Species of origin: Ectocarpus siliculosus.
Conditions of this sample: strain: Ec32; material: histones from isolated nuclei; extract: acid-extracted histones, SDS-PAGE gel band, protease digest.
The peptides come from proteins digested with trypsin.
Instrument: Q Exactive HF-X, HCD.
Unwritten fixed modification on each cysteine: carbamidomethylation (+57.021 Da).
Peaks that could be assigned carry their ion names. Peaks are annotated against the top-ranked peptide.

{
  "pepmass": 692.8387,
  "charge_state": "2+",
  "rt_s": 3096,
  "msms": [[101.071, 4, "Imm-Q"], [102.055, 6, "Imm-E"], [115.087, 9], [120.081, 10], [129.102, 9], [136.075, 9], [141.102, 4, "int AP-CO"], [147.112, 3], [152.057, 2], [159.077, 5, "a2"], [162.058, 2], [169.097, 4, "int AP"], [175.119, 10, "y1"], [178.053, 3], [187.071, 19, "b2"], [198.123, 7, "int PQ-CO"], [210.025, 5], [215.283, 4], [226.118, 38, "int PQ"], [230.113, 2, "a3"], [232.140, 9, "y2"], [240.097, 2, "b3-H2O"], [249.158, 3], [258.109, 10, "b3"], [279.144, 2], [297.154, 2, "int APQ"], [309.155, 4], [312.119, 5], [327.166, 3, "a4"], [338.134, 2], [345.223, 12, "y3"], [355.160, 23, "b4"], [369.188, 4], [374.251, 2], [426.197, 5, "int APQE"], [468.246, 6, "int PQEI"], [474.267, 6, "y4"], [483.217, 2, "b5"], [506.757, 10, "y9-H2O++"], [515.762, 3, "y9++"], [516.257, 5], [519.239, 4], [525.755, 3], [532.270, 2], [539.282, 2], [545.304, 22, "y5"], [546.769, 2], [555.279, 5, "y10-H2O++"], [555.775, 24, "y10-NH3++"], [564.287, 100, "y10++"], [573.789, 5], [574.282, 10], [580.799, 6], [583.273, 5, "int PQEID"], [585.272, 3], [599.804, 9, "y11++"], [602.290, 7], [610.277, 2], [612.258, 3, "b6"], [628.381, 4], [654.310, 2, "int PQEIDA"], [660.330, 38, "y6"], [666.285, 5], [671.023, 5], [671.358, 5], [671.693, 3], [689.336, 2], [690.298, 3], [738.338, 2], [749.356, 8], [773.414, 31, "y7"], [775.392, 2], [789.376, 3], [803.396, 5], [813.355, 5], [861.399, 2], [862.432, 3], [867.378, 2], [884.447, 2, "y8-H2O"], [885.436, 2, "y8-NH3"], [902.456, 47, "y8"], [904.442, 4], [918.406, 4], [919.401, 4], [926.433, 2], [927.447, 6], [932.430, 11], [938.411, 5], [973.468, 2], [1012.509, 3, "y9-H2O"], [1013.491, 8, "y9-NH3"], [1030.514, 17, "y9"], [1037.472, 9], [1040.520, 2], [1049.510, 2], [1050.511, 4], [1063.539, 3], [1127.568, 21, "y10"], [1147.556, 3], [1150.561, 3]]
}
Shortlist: {"ADAPQEIDAELGR": "high, 99%"}
Modifications: none | Precursor error: -0.1 ppm | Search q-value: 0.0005 | Organism: Ectocarpus siliculosus | Neutral mass: 1383.663 Da | Specificity: one end was not made by the enzyme